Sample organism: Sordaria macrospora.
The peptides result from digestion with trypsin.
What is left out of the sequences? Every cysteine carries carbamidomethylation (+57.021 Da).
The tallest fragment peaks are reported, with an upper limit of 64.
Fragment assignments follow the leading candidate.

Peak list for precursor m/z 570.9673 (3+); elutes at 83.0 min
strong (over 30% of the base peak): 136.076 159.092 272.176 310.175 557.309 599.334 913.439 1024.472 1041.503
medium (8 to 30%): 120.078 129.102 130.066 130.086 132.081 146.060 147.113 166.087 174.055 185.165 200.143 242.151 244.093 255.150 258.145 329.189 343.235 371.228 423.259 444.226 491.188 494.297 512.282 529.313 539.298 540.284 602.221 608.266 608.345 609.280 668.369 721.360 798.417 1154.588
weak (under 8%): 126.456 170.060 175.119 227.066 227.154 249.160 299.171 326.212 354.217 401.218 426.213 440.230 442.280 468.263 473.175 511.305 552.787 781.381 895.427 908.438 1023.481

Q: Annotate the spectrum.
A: 129.102 [y1-H2O]; 130.086 [y1-NH3]; 136.076 [imm Y]; 147.113 [y1]; 159.092 [imm W]; 242.151 [int IQ]; 244.093 [int QD]; 258.145 [int TGV]; 272.176 [a2]; 299.171 [int NAL]; 310.175 [y2]; 371.228 [int LTGV]; 401.218 [b3]; 423.259 [y3]; 440.230 [b4-H2O]; 491.188 [int DW(+3.99)NA]; 494.297 [y4]; 529.313 [a5]; 539.298 [b5-H2O]; 557.309 [b5]; 608.345 [y5]; 781.381 [y6-NH3]; 798.417 [y6]; 895.427 [y7-H2O]; 913.439 [y7]; 1023.481 [y8-H2O]; 1024.472 [y8-NH3]; 1041.503 [y8]; 1154.588 [y9]

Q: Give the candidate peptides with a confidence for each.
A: WLTGVIQDW(+3.99)NALYK
Chance of being right: 90%

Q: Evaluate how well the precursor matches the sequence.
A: Computed m/z 570.9665, giving +1.4 ppm error.

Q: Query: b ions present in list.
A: b3 and b5.

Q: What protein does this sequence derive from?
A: S-adenosyl-L-methionine-dependent methyltransferase (SMACR_09155, A0A8S8ZG61), residues 203 to 216.

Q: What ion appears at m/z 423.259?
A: The annotation at m/z 423.259 is y3, which stands for the last 3 residues (LYK), charge 1+.